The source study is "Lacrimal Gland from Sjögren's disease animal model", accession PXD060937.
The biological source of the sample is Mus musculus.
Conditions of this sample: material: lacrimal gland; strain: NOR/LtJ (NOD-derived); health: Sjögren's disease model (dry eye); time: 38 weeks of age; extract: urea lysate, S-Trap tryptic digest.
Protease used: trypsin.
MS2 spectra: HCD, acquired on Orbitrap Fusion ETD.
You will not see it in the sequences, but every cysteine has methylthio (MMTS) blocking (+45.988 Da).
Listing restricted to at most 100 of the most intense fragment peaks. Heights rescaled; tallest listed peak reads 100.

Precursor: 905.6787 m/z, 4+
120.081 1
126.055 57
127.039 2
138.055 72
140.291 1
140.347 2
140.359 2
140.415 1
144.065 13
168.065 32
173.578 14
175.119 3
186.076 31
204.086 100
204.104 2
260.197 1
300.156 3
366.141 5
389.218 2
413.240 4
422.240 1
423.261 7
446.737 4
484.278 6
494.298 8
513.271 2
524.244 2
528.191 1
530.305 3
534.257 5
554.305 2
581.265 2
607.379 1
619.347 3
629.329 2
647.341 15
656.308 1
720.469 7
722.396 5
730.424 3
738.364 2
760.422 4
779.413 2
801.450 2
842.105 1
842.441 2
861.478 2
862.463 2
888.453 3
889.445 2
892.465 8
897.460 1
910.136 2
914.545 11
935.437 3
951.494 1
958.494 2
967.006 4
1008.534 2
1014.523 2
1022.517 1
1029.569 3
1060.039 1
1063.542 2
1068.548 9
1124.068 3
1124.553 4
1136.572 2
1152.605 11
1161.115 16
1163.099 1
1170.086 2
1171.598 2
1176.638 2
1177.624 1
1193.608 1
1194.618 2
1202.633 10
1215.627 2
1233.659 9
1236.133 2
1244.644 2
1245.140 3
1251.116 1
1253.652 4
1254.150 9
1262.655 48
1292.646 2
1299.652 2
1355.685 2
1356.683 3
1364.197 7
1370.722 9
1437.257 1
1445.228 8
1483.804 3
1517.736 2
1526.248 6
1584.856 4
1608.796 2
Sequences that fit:
- LFQPN[Glycan:HexNAc4Hex3]HTIHGFDLASINIQR (fairly high, 90%)
Modified residues: an N-glycan of composition HexNAc4Hex3 on N5 | Chemical formula: C155H243N35O64 | Error: +0.6 ppm | Explained intensity: 60% | Protein's organism: Mus musculus | Stretches of unproven order: L1-Q3, P4-H6, S15-I16, N17-Q19
Fragment matches:
* 120.081 = F immonium
* 138.055 = HexNAc fragment oxonium
* 144.065 = HexNAc fragment oxonium
* 168.065 = HexNAc-2H2O oxonium
* 175.119 = y1
* 186.076 = HexNAc-H2O oxonium
* 204.086 = HexNAc oxonium
* 300.156 = int(DLA)
* 366.141 = HexHexNAc oxonium
* 389.218 = b3
* 513.271 = y4-NH3
* 528.191 = Hex2HexNAc oxonium
* 530.305 = y4
* 730.424 = y6
* 801.450 = y7
* 842.105 = Y1^3
* 842.441 = Y1^3 13C
* 914.545 = y8
* 951.494 = b8
* 958.494 = y17-NH3^2
* 967.006 = y17^2
* 1022.517 = y18-NH3^2
* 1029.569 = y9
* 1161.115 = Y0^2
* 1176.638 = y10
* 1233.659 = y11
* 1262.655 = Y1^2
* 1292.646 = b11
* 1364.197 = Y2^2
* 1370.722 = y12
* 1445.228 = Y3^2
* 1483.804 = y13
* 1526.248 = Y4^2
* 1584.856 = y14